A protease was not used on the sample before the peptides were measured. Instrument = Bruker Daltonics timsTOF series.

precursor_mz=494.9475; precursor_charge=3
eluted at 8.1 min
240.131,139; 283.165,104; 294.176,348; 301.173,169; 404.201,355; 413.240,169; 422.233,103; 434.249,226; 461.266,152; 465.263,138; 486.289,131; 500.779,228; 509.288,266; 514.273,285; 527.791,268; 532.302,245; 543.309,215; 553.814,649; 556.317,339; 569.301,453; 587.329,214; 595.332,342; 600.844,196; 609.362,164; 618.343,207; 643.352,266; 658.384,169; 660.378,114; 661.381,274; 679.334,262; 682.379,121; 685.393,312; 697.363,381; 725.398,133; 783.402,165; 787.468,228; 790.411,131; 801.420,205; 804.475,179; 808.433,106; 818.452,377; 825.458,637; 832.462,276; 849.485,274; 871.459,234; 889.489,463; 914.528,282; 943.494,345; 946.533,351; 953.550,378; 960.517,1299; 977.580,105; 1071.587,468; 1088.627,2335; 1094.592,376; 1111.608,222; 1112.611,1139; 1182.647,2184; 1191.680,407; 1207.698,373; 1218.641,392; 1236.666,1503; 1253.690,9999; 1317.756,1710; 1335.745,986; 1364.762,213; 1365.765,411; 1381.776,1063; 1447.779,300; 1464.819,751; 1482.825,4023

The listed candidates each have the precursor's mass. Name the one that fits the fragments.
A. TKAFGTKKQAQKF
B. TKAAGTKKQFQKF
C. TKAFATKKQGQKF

Selected: B, TKAAGTKKQFQKF. Matched b and y ions by option: 7 for A, 17 for B and 8 for C.

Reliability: 0.99
Ion assignments: y2 +KF at 294.176, y3 +Q at 422.233, y4 +F at 569.301, y5 +Q at 697.363, y6 +K at 825.458, y6(2+) at 413.240, y7 +K at 953.550, y8(2+) +T at 527.791, y9 +G at 1111.608, y9(2+) at 556.317, y10 +A at 1182.647, y11 +A at 1253.690, y12 +K at 1381.776, y12(3+) at 461.266, b7 at 658.384, b9 +KQ at 914.528, b11(2+) +FQ at 595.332, b12 +K at 1317.756, y6-NH3 at 808.433, y9-NH3 at 1094.592, y11-NH3 at 1236.666, y11-H2O(2+) at 618.343, y12-NH3 at 1364.762, y12-H2O(2+) at 682.379, b3-H2O at 283.165, precursor at 1482.825